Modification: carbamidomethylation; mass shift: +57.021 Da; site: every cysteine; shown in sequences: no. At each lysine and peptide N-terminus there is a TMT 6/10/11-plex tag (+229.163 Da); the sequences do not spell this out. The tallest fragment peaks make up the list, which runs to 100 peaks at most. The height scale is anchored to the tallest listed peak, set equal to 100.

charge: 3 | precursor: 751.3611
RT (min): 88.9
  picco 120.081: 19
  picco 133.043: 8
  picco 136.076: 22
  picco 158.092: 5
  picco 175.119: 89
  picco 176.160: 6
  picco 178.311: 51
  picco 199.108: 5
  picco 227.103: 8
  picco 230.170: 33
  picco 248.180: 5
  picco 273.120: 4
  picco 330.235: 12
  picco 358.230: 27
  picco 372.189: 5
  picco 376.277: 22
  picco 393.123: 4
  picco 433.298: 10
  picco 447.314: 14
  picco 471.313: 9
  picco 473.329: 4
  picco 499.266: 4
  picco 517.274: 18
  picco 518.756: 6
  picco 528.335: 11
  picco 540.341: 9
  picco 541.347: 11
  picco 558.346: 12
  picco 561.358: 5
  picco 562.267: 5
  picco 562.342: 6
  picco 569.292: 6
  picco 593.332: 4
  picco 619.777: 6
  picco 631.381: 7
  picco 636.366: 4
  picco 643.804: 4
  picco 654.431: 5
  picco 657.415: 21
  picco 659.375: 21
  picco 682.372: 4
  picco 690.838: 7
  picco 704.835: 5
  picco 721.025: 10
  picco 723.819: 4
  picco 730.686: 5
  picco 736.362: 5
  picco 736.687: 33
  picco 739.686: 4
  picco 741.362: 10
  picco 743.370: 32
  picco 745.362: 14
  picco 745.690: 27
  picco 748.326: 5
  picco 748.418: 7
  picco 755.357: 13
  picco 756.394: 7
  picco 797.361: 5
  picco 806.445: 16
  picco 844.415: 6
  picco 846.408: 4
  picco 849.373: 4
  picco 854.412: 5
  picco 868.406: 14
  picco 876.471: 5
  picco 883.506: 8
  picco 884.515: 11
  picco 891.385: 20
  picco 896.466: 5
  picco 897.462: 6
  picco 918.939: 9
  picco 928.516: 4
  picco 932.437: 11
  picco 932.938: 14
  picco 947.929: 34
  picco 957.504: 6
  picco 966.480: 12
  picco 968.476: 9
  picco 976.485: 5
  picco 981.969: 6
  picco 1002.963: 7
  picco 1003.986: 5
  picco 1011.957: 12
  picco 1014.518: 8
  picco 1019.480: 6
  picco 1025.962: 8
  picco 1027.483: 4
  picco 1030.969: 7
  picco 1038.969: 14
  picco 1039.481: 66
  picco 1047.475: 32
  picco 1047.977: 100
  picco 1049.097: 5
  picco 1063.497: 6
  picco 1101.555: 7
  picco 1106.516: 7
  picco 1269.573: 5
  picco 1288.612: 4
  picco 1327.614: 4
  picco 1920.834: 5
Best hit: unidentified

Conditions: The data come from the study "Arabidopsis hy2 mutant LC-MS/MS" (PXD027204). Source organism: Arabidopsis thaliana. The digest was prepared with trypsin. Tandem mass spectra were obtained on Orbitrap Fusion Lumos by means of HCD fragmentation.